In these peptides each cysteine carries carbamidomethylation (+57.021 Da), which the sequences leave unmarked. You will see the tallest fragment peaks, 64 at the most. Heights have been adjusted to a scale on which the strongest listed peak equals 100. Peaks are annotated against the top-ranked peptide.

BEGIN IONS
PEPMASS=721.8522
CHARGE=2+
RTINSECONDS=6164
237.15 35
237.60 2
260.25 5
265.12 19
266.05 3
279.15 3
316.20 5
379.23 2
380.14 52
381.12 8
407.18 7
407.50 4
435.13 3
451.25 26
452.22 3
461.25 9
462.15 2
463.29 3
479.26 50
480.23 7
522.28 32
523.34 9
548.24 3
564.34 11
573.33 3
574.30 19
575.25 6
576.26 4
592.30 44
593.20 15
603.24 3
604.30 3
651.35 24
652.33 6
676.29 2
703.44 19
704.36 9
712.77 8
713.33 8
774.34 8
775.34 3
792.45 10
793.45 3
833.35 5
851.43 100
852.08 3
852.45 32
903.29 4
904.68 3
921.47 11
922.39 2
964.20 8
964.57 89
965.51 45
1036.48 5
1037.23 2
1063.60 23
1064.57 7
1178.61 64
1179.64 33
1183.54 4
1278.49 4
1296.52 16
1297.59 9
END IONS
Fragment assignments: 851.43 = y7, 964.57 = y8, 1178.61 = y10, 380.14 = b3, 479.26 = b4, 965.51 = y8 M+1, 592.30 = b5, 237.15 = a2, 1179.64 = y10 M+1, 522.28 = y4, 451.25 = a4, 651.35 = y5, 1063.60 = y9, 703.44 = b6-H2O, 265.12 = b2, 574.30 = b5-H2O, 1296.52 = b11, 593.20 = b5 M+1, 921.47 = b8, 564.34 = a5, 792.45 = b7, 523.34 = y4 M+1, 1297.59 = b11 M+1, 461.25 = b4-H2O, 774.34 = b7-H2O, 381.12 = b3 M+1, 480.23 = b4 M+1, 407.18 = y3, 1064.57 = y9 M+1, 652.33 = y5 M+1, 260.25 = y2, 833.35 = y7-H2O, 1036.48 = b9, 1183.54 = b10, 793.45 = b7 M+1, 775.34 = b7-H2O M+1, 922.39 = b8 M+1, 462.15 = b4-H2O M+1
Call: TYDVIEAEDFLK
Certainty: 0.99
PTMs: none
Chemical formula: C66H99N13O23
Calculated mass: 1441.6977 Da
Precursor error: -5.4 ppm
Bond coverage: 9 of 11
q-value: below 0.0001
Measured neutral mass: 1441.690 Da
Order not fixed by the main ion series: T1-Y2, E6-A7

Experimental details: The biological material was derived from Prymnesium parvum. The sample: strain: 12B1; material: lyophilized cell pellet; extract: tryptic peptides (urea/SDS lysate). Digest: trypsin. Spectra were acquired by CID fragmentation; the instrument was Orbitrap Fusion. MS2 resolution: low (0.5 m/z tolerance).